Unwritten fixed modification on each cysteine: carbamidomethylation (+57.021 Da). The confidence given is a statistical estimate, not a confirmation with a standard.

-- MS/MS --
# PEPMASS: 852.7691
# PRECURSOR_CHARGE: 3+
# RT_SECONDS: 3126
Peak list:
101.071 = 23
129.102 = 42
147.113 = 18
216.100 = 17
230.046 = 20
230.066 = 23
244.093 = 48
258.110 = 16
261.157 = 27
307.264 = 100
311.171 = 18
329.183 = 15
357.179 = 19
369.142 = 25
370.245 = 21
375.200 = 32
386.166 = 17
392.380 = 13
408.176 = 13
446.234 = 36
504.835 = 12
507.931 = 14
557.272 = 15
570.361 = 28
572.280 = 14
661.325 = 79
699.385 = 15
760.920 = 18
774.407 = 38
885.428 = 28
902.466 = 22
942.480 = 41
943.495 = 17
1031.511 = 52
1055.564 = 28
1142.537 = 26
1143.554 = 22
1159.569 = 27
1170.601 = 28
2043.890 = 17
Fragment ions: 147.113 (y1 +K) | 261.157 (y2 +N) | 375.200 (y3 +N) | 446.234 (y4 +A) | 661.325 (y6 +SQ) | 774.407 (y7 +L) | 902.466 (y8 +Q) | 1031.511 (y9 +E) | 1159.569 (y10 +Q) | 370.245 (b3 +KIQ) | 570.361 (b5 +SI) | 942.480 (b8 +ENE) | 1055.564 (b9 +L) | 1170.601 (b10 +D) | 129.102 (y1-H2O) | 557.272 (y5-NH3) | 1142.537 (y10-NH3) | 216.100 (int. QS) | 244.093 (int. EN) | 258.110 (int. QE) | 311.171 (int. IQS-H2O) | 329.183 (int. IQS) | 357.179 (int. IEN) | 386.166 (int. QEQ) | 101.071 (immonium Q)
Hits:
* KIQSIENELDQVQEQLSQANNK [very strong, 99%]
Modified residues: none
Chemical formula: C106H178N32O41
Precursor mass error: +1.1 ppm
Bonds covered: 14 of 21
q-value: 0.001

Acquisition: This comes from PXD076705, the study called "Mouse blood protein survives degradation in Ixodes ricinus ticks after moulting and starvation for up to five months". The sample was taken from Ixodes ricinus. Sample conditions: material: whole tick protein extract (pooled ticks). Proteins were proteolysed with trypsin. Instrument: Q Exactive HF; fragmentation: HCD.